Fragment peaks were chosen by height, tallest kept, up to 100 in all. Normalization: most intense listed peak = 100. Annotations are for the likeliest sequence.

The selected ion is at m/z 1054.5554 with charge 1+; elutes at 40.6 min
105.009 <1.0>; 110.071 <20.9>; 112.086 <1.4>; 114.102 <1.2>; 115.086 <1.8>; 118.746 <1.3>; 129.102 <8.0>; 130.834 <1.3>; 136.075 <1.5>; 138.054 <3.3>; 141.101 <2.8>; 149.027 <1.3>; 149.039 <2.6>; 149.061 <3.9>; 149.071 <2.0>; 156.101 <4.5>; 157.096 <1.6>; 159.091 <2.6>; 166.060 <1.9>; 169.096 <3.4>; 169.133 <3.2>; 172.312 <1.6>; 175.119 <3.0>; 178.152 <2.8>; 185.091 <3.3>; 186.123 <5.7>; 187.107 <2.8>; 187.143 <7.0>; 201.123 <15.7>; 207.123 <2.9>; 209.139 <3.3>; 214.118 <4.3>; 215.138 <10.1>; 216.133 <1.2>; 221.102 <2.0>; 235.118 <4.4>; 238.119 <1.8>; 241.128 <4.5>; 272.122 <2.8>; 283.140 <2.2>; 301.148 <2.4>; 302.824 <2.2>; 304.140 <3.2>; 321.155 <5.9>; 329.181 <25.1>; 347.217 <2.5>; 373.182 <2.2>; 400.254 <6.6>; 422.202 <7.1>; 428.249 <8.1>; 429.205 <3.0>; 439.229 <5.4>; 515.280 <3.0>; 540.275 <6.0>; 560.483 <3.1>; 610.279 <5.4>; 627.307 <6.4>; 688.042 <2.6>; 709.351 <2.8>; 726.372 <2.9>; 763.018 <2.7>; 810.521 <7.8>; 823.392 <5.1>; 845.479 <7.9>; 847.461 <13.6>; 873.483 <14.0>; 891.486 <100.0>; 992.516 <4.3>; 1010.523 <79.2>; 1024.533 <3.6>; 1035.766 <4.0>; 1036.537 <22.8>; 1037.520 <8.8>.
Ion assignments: 112.086 imm(R-NH3), 136.075 imm(Y), 187.143 a2, 215.138 b2, 283.140 int NVS-H2O, 301.148 int NVS, 329.181 b3, 400.254 a4, 428.249 b4, 439.229 y3, 515.280 b5, 540.275 y4, 610.279 y5-NH3, 627.307 y5, 709.351 y6-NH3, 726.372 y6, 823.392 y7-NH3, 845.479 a8, 873.483 b8, 1036.537 parent-H2O, 1037.520 parent-NH3
Interpretation: TLNVSTTRY [99%]
Modifications: none | Molecular formula: C45H75N13O16 | Monoisotopic mass: 1053.5455 Da | Protein match: Ankyrin repeat domain-containing protein 10 (ANKRD10, Q9NXR5) | Protein positions: 83-91

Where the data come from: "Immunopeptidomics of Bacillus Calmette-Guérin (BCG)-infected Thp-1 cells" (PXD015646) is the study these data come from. No protease digestion was performed before the peptides were measured. Instrument for these spectra: Orbitrap Fusion Lumos.